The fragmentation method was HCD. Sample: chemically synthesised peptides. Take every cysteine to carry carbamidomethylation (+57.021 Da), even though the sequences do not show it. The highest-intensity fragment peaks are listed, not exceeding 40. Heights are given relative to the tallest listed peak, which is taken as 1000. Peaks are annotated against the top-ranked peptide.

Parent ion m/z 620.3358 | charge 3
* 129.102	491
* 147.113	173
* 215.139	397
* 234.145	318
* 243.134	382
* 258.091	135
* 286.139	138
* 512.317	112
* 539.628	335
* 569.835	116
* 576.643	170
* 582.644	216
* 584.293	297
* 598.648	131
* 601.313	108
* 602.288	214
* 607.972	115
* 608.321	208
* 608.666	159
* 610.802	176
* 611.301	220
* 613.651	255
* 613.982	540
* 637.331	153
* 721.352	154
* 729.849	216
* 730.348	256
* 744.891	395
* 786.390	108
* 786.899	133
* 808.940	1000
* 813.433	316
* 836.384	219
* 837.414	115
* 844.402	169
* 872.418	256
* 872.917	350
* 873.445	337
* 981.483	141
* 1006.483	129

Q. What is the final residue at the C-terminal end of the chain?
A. K, that is, lysine.

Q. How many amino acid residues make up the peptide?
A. Peptide length = 17 residues.

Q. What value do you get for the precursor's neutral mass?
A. Subtract 1.00728 from the m/z and multiply the result by 3: 1857.986 Da.

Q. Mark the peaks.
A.
129.102 y1-18
147.113 y1
215.139 a2
234.145 y2
243.134 b2
286.139 GID internal
512.317 b10^2+
539.628 y15^3+
582.644 y16^3+
637.331 y12^2+
721.352 y6
744.891 y14^2+
808.940 y15^2+
813.433 b15^2+
836.384 y7
1006.483 y9

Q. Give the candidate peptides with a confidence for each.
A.
1. LEKSKPGLGIDQMVESK, very strong